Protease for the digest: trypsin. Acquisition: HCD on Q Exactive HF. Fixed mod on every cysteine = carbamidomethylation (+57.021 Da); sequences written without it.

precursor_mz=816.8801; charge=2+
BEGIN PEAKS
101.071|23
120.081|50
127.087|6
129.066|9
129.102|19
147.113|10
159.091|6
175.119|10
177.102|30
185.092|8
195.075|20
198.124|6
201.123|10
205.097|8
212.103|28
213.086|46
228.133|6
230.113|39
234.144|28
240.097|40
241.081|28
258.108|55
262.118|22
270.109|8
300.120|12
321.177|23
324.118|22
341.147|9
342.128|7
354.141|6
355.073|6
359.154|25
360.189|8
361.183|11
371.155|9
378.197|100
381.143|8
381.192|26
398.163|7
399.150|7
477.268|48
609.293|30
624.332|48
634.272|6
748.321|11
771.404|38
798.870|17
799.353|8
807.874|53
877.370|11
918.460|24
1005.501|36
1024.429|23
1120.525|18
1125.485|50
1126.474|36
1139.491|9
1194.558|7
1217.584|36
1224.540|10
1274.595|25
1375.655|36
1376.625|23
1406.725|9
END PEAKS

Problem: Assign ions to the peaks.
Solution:
101.071,a1
120.081,imm. F
129.102,y1-18
147.113,y1
185.092,internal PD-28
213.086,internal PD
230.113,a2
234.144,y2
240.097,b2-18
241.081,b2-17
258.108,b2
270.109,internal GPD
300.120,internal PDS
321.177,y3
341.147,b3-18
342.128,b3-17
359.154,b3
360.189,y4-18
371.155,internal TGPD
378.197,y4
398.163,b4-18
399.150,b4-17
477.268,y5
609.293,y11^2+
624.332,y6
771.404,y7
807.874,prec-18^2+
918.460,y8
1005.501,y9
1120.525,y10
1217.584,y11
1274.595,y12
1375.655,y13

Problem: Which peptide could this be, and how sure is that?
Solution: QETGPDSFFFVGSSK
P(correct): 0.99
Not ruled out: none found

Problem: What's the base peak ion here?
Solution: Assignment for m/z 378.197: y4, i.e. the last 4 residues (GSSK), charge 1+.

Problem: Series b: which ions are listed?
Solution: b2 and b3.

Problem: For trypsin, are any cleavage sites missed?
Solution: Zero.

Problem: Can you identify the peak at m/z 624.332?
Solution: It is y6 at m/z 624.332: the last 6 residues (FVGSSK), charge 1+.